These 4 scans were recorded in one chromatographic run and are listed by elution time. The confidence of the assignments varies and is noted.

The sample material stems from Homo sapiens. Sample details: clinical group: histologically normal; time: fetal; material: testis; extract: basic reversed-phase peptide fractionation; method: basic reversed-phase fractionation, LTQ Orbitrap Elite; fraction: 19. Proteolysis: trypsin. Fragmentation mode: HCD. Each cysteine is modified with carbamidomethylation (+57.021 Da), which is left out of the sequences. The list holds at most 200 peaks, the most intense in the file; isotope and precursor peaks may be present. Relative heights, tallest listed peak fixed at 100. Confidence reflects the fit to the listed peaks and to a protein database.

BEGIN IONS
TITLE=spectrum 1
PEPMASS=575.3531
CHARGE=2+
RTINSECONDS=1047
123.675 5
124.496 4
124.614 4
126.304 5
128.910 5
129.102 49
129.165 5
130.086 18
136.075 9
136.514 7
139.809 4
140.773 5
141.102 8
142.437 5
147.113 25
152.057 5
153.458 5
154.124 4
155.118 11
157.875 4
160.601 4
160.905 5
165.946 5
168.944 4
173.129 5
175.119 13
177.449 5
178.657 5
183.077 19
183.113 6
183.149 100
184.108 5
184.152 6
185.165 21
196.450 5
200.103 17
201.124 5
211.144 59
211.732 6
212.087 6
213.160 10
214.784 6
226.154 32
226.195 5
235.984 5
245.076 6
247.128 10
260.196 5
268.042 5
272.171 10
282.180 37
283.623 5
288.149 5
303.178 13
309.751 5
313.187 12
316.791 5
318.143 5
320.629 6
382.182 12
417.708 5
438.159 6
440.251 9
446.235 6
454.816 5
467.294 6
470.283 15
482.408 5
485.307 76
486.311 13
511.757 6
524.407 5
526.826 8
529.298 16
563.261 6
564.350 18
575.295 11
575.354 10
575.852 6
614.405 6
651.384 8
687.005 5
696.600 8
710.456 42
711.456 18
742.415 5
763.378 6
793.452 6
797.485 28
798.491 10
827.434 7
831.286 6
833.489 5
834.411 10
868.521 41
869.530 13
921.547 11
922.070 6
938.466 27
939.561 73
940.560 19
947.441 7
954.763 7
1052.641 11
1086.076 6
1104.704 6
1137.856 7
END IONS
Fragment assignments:
m/z 129.102: y1-H2O
m/z 130.086: y1-NH3
m/z 147.113: y1
m/z 183.149: a2
m/z 184.152: a2 isotope
m/z 211.144: b2
m/z 226.154: int. PK
m/z 260.196: y2
m/z 282.180: b3
m/z 313.187: int. SPK
m/z 440.251: b5
m/z 470.283: y10++
m/z 485.307: y5
m/z 486.311: y5 isotope
m/z 526.826: y11++
m/z 564.350: int. PKPAGL
m/z 575.354: prec++
m/z 575.852: prec++ isotope
m/z 710.456: y7
m/z 711.456: y7 isotope
m/z 797.485: y8
m/z 798.491: y8 isotope
m/z 833.489: b9
m/z 868.521: y9
m/z 869.530: y9 isotope
m/z 921.547: y10-H2O
m/z 939.561: y10
m/z 940.560: y10 isotope
m/z 1052.641: y11
Interpretation: PLAASPKPAGLK
Conf.: 99%
Modified residues: none | Mass error: -0.1 ppm | Explained intensity: 58% | Taxon: Homo sapiens

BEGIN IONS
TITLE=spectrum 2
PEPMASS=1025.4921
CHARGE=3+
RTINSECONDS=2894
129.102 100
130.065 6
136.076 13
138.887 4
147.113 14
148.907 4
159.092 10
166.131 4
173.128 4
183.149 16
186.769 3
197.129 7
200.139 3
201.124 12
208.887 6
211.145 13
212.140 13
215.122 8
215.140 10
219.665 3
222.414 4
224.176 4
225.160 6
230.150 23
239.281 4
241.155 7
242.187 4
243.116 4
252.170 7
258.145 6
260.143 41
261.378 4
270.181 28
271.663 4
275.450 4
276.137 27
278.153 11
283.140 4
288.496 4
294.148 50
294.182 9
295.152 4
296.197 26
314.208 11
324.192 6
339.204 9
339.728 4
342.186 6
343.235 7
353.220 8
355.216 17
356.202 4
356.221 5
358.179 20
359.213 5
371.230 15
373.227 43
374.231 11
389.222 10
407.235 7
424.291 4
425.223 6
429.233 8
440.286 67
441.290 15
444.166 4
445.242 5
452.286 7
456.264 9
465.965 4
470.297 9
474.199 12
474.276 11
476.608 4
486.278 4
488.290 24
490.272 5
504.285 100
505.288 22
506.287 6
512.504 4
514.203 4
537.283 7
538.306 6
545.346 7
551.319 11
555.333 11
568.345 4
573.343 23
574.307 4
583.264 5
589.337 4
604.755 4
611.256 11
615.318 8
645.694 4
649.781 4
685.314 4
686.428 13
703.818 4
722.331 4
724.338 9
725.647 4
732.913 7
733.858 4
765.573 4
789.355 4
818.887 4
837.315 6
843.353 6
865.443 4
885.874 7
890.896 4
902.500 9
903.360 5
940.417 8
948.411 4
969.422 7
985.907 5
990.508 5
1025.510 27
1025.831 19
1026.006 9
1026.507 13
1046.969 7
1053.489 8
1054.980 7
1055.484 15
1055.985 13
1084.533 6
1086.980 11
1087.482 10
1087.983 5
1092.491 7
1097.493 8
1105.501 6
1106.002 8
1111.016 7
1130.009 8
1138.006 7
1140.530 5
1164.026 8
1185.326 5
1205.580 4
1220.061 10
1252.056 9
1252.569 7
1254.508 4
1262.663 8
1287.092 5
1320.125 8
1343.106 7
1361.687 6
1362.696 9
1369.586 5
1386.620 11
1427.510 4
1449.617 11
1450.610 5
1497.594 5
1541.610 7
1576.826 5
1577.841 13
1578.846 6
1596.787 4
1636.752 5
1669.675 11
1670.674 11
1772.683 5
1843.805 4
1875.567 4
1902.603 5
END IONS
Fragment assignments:
m/z 129.102: y1-H2O
m/z 147.113: y1
m/z 159.092: Imm-W
m/z 230.150: y2-CH4SO
m/z 243.116: b2-NH3
m/z 260.143: b2
m/z 276.137: y2-H2O
m/z 294.148: y2
m/z 295.152: y2 isotope
m/z 296.197: int. LTV-H2O
m/z 314.208: int. LTV
m/z 339.204: int. QPI
m/z 343.235: y3-CH4SO
m/z 355.216: b3-H2O
m/z 356.202: b3-NH3
m/z 356.221: b3-H2O isotope
m/z 358.179: int. PIM[Oxidation]
m/z 373.227: b3
m/z 374.231: b3 isotope
m/z 389.222: y3-H2O
m/z 407.235: y3
m/z 429.233: int. TVID
m/z 440.286: y4-CH4SO
m/z 441.290: y4-CH4SO isotope
m/z 456.264: b4-H2O
m/z 474.199: int. PGFGD
m/z 474.276: b4
m/z 486.278: y4-H2O
m/z 504.285: y4
m/z 505.288: y4 isotope
m/z 506.287: y4 2nd isotope
m/z 545.346: a5
m/z 555.333: b5-H2O
m/z 568.345: y5-CH4SO
m/z 573.343: b5
m/z 611.256: int. PGFGDH
m/z 615.318: y5-NH3
m/z 686.428: b6
m/z 902.500: b8
m/z 1054.980: y18-CH4SO++
m/z 1055.484: y18-CH4SO++ isotope
m/z 1055.985: y18-CH4SO++ 2nd isotope
m/z 1086.980: y18++
m/z 1087.482: y18++ isotope
m/z 1087.983: y18++ 2nd isotope
m/z 1092.491: y8
m/z 1343.106: y23-NH3++
m/z 1449.617: y11
m/z 1450.610: y11 isotope
Interpretation: MKLTVIDTPGFGDHINNENCWQPIM[Oxidation]K
Conf.: 90%
Modified residues: oxidation on M25 | Mass error: +2.8 ppm | Explained intensity: 51% | Taxon: Homo sapiens

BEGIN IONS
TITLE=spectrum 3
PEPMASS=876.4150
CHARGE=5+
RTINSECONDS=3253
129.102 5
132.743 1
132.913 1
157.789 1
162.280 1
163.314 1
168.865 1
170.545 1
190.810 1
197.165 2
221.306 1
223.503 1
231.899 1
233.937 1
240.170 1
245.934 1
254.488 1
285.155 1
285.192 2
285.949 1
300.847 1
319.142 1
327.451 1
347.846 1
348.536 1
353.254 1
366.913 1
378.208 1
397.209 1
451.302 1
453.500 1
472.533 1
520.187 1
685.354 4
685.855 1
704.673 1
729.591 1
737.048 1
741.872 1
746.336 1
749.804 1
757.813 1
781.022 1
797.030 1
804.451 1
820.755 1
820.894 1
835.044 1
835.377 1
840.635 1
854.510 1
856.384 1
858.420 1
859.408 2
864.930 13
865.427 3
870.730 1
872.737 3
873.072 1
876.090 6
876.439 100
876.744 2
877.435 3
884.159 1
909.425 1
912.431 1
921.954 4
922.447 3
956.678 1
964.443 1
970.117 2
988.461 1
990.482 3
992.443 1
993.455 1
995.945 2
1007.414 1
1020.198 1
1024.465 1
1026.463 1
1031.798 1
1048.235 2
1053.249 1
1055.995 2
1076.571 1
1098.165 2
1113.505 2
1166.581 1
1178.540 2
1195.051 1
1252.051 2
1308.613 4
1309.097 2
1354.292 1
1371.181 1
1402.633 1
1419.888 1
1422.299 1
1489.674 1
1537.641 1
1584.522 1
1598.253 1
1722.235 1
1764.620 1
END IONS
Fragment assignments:
m/z 285.192: b2
m/z 685.354: y11++
m/z 685.855: y11++ isotope
m/z 797.030: y19+++
m/z 835.044: y20+++
m/z 835.377: y20+++ isotope
m/z 864.930: y14++
m/z 865.427: y14++ isotope
m/z 872.737: y21+++
m/z 873.072: y21+++ isotope
m/z 921.954: y15++
m/z 922.447: y15++ isotope
m/z 990.482: y16++
m/z 993.455: y24+++
m/z 1031.798: y25+++
m/z 1055.995: y17++
m/z 1113.505: y18++
m/z 1166.581: b10-H2O
m/z 1178.540: y29+++
m/z 1195.051: y19++
m/z 1252.051: y20++
m/z 1308.613: y21++
m/z 1489.674: y24++
Interpretation: [Carbamyl]-KILSACEKNPTDAYQLNYDMHNPFDICAASYRPIYR
Conf.: 80%
Alternative assignments: K[Carbamyl]ILSACEKNPTDAYQLNYDMHNPFDICAASYRPIYR (confidence 5%)
The peaks do not settle the modification site.
Taxon: Homo sapiens

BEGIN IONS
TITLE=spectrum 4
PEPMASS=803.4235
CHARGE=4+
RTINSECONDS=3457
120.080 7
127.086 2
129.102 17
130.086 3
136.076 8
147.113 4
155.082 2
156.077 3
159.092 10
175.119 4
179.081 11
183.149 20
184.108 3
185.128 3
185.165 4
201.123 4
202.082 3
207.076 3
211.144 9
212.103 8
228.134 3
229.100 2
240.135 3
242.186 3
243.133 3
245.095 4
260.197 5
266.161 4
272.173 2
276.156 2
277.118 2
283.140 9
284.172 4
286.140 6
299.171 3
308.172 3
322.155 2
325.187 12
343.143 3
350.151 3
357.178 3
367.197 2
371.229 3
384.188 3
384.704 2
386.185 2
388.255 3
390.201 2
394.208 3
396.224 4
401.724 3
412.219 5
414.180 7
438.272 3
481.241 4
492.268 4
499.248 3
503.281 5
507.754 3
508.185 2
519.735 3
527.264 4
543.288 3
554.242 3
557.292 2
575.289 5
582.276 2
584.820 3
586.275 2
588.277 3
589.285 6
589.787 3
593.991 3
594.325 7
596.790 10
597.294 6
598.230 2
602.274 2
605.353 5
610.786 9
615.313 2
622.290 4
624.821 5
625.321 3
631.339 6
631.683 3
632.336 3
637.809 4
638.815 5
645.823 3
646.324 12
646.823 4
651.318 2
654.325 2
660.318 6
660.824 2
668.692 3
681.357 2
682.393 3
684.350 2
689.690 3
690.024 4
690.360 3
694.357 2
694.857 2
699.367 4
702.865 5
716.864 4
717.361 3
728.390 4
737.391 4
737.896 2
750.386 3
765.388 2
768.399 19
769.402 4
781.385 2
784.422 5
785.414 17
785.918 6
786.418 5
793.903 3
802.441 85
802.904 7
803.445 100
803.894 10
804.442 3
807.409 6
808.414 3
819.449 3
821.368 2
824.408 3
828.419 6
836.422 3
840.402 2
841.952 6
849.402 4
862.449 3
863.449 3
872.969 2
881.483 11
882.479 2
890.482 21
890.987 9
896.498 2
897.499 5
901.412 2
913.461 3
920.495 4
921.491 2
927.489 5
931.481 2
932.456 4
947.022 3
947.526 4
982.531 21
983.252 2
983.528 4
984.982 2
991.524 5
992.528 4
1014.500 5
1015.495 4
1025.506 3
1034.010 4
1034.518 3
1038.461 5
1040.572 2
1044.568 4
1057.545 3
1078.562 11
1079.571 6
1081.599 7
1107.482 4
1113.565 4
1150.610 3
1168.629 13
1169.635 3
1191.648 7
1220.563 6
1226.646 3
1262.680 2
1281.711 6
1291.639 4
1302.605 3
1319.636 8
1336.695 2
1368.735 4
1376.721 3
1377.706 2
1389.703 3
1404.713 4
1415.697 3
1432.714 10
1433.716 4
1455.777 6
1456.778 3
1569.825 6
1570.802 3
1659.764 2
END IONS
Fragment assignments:
m/z 129.102: y1-H2O
m/z 130.086: y1-NH3
m/z 136.076: Imm-Y
m/z 147.113: y1
m/z 159.092: Imm-W
m/z 242.186: y2-H2O
m/z 260.197: y2
m/z 325.187: int. PIN
m/z 357.178: int. DQL
m/z 371.229: y3-NH3
m/z 384.704: y6++
m/z 388.255: y3
m/z 412.219: int. PINS
m/z 438.272: int. LPIN
m/z 499.248: int. PINSS
m/z 503.281: y4
m/z 584.820: y10++
m/z 593.991: y16+++
m/z 631.339: y5
m/z 631.683: y17+++
m/z 728.390: y13++
m/z 750.386: y6-H2O
m/z 768.399: y6
m/z 769.402: y6 isotope
m/z 785.414: y14++
m/z 785.918: y14++ isotope
m/z 786.418: y14++ 2nd isotope
m/z 841.952: y15++
m/z 881.483: y7
m/z 882.479: y7 isotope
m/z 890.482: y16++
m/z 890.987: y16++ isotope
m/z 913.461: b15-NH3++
m/z 947.022: y17++
m/z 947.526: y17++ isotope
m/z 982.531: y8
m/z 983.528: y8 isotope
m/z 1081.599: y9
m/z 1150.610: y10-H2O
m/z 1168.629: y10
m/z 1169.635: y10 isotope
m/z 1281.711: y11
m/z 1368.735: y12
m/z 1455.777: y13
m/z 1456.778: y13 isotope
m/z 1569.825: y14
Interpretation: [Acetyl]-YWGKRDEELVLPINSSLSVTLHQDQLK
Conf.: 95%
Modified residues: acetylation on the N-terminus | Mass error: -2.2 ppm | Explained intensity: 27% | Taxon: Homo sapiens